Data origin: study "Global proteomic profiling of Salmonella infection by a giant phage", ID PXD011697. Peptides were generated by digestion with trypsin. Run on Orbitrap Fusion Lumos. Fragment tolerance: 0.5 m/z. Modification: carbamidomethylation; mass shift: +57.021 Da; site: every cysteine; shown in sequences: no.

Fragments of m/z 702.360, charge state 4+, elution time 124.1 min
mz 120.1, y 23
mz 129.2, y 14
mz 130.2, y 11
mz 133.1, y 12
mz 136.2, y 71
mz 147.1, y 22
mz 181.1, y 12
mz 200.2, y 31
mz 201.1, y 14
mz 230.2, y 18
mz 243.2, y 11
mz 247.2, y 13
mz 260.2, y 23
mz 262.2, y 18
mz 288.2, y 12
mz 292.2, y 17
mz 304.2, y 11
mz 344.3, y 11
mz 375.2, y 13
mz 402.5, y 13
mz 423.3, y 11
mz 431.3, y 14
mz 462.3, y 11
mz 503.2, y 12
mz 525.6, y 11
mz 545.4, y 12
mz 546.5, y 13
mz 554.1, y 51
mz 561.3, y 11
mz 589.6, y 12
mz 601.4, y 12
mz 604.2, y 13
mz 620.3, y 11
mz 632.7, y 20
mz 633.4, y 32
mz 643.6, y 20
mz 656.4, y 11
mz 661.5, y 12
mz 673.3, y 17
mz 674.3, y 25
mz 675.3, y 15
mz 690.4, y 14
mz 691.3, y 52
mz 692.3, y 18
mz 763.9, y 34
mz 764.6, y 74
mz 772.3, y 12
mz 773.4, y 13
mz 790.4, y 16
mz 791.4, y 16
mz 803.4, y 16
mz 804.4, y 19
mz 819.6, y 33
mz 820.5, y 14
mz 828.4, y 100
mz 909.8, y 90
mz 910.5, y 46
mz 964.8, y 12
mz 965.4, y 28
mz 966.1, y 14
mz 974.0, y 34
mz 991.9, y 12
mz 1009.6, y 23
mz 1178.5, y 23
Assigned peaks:
* 828.4 = y14²⁺
* 909.8 = y15²⁺
* 136.2 = Imm-Y
* 691.3 = b6
* 974.0 = y16²⁺
* 763.9 = y13²⁺
* 674.3 = b6-NH3
* 260.2 = y2
* 120.1 = Imm-F
* 147.1 = y1
* 230.2 = b2
* 692.3 = b6+i
* 673.3 = b6-H2O or y17³⁺
* 791.4 = y7
* 790.4 = b7
* 129.2 = y1-H2O
* 690.4 = y12²⁺
* 773.4 = b7-NH3 or y7-H2O
* 772.3 = b7-H2O or b13²⁺
* 423.3 = y3
* 304.2 = y5²⁺
* 344.3 = b3
* 620.3 = b5
* 243.2 = y2-NH3
Peptide call: TQNFEAVAQYQFDFGLRPSIAYLK (secure, 99%)
Modified residues: none
Molecular formula: C131H192N32O37
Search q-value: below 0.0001
Observed mass: 2805.411 Da
Residues the ladder does not order: T1-Q2, F4-E5, D13-R17, P18-S19, I20-A21